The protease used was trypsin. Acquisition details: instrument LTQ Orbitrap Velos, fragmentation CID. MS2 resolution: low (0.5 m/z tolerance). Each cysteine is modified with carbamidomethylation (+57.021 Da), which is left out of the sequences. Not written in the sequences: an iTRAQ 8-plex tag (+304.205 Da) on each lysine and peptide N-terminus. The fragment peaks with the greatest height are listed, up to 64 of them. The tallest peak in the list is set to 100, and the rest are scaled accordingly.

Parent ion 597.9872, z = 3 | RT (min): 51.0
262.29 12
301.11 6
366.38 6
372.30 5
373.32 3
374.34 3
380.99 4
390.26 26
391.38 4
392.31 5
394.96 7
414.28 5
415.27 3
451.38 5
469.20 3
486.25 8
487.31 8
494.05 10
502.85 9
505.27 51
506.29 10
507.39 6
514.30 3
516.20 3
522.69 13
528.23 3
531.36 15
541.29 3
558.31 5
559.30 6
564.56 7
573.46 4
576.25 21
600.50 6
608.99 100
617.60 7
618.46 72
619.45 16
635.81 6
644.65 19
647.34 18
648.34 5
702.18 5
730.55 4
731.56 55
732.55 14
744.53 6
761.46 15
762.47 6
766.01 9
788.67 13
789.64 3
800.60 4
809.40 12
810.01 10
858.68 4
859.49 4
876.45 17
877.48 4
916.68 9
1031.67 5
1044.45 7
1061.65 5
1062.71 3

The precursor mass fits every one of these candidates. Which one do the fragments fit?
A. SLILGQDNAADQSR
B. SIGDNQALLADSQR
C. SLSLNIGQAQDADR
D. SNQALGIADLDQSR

A

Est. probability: 99%
Peak labels: 262.29 is y2 | 390.26 is y3 | 391.38 is y3 iso1 | 392.31 is b1 | 502.85 is y9^2+ | 505.27 is y4 | 506.29 is y4 iso1 | 531.36 is y10^2+ | 558.31 is y5-H2O | 559.30 is y5-NH3 | 573.46 is b8^2+ | 576.25 is y5 | 608.99 is b9^2+ | 618.46 is b3 | 619.45 is b3 iso1 | 644.65 is b10^2+ or y12^2+ | 647.34 is y6 | 648.34 is y6 iso1 | 731.56 is b4 | 732.55 is b4 iso1 | 761.46 is y7 | 762.47 is y7 iso1 | 766.01 is b12^2+ | 788.67 is b5 | 789.64 is b5 iso1 | 809.40 is b13^2+ | 876.45 is y8 | 877.48 is y8 iso1 | 916.68 is b6 | 1031.67 is b7 | 1044.45 is y10-NH3 | 1061.65 is y10 | 1062.71 is y10 iso1